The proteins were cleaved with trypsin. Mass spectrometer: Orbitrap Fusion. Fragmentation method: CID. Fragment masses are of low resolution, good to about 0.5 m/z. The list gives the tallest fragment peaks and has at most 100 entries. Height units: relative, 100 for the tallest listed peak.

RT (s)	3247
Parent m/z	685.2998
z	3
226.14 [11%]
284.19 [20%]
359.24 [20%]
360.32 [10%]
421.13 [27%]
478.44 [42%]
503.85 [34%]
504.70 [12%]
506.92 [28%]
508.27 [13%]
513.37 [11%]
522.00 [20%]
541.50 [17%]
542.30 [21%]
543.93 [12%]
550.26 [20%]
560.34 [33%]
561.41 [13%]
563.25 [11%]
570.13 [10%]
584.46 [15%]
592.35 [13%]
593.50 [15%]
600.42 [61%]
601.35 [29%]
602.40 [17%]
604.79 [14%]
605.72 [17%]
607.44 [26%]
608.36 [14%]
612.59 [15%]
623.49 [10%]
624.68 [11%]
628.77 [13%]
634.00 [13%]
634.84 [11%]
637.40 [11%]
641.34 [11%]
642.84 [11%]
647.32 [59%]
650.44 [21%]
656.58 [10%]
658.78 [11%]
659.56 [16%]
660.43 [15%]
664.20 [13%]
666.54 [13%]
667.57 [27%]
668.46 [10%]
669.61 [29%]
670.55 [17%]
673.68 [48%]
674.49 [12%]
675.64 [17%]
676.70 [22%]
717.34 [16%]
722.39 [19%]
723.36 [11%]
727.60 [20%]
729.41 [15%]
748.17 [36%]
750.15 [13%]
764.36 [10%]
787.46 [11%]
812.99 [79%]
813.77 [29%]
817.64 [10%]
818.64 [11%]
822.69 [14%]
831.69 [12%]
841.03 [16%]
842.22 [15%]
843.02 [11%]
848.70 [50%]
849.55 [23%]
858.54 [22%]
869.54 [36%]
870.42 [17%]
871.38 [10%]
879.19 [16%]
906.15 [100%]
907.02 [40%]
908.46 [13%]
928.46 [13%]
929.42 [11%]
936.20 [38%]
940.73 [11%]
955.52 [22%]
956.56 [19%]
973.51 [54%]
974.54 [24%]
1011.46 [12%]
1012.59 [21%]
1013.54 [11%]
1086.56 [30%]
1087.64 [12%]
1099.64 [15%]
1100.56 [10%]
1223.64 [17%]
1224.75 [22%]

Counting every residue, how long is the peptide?
Number of residues: 18.

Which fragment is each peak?
y5 = 607.44, y6 = 722.39, y7 = 869.54, y8++ = 503.85, y11++ = 669.61, y14++ = 812.99, y15++ = 848.70, y16++ = 906.15, y17+++ = 647.32, b7 = 717.34, b11++ = 593.50, b15++ = 817.64, b17++ = 940.73, b3 or b7++ = 359.24, y5 M+1 = 608.36, y6 M+1 = 723.36, y7 M+1 = 870.42

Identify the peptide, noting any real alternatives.
DKDAGDDEAMHFDADFVR (firm, 99%)

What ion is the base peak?
Identity of m/z 906.15: y16++ - the last 16 residues (DAGDDEAMHFDADFVR), charge 2+.